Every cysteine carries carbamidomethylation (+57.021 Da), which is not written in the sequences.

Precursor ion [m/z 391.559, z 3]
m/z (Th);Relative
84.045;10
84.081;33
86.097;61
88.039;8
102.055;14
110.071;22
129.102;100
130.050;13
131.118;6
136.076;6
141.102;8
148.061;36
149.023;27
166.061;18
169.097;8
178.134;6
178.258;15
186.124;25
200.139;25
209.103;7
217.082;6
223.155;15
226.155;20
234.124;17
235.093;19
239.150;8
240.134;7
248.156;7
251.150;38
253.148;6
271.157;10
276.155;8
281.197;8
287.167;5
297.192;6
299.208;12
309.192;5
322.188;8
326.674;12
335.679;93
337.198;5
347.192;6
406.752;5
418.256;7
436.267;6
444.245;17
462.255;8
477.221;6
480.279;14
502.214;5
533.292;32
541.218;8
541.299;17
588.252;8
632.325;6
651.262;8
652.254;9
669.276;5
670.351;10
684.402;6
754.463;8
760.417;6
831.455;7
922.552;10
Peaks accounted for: y(1) (148.061), y(2) (276.155), y(5) (632.325), y(6) (760.417), y(7) (831.455), y(8)^2+ (480.279), y(1)-18 (130.050), y(4)-17 (502.214), a(2) (186.124), imm. E-18 (84.045), imm. K-17 (84.081), imm. L/I (86.097), imm. D (88.039), imm. E (102.055)
Possible sequences: {"NVKAKIQDKE": "high"}
Chemical formula: C50H89N15O17
Calculated monoisotopic mass: 1171.6561 Da
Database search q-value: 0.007
Precursor neutral mass: 1171.655 Da

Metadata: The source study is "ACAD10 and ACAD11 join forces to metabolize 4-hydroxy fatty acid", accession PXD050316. The material is from Homo sapiens. Recorded for this sample: material: cell lysate affinity pull-down; extract: anti-HA pull-down. The digest was prepared with Glu-C. Spectra were recorded on Orbitrap Fusion Lumos using HCD fragmentation.